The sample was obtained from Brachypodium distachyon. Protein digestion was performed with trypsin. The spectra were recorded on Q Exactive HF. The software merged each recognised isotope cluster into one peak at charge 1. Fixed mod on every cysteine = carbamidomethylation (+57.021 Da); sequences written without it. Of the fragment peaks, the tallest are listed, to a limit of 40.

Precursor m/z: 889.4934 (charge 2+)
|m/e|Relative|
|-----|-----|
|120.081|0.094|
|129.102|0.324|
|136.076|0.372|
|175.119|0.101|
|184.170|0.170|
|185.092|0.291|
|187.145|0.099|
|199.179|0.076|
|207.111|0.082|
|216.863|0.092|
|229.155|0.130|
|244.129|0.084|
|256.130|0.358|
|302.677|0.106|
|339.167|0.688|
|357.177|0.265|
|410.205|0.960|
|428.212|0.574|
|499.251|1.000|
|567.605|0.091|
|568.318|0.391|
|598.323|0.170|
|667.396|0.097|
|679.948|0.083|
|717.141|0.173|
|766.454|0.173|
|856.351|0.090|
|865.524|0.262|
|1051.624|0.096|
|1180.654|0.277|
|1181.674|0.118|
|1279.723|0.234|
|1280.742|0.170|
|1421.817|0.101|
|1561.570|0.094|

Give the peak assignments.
[(568.318, "y5"), (667.396, "y6 +V"), (766.454, "y7 +V"), (865.524, "y8 +V"), (1051.624, "y10 +SV"), (1180.654, "y11 +E"), (1279.723, "y12 +V"), (1421.817, "y14 +AA"), (185.092, "b2 +[+42.0106]-AA"), (256.130, "b3 +A"), (357.177, "b4 +T"), (428.212, "b5 +A"), (499.251, "b6 +A"), (598.323, "b7 +V"), (129.102, "y1-H2O"), (339.167, "b4-H2O"), (410.205, "b5-H2O"), (244.129, "internal AAT")]

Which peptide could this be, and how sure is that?
[+42.0106]-AAATAAVESVVVVHNVAK (99%)

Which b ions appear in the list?
b2, b3, b4, b5, b6 and b7.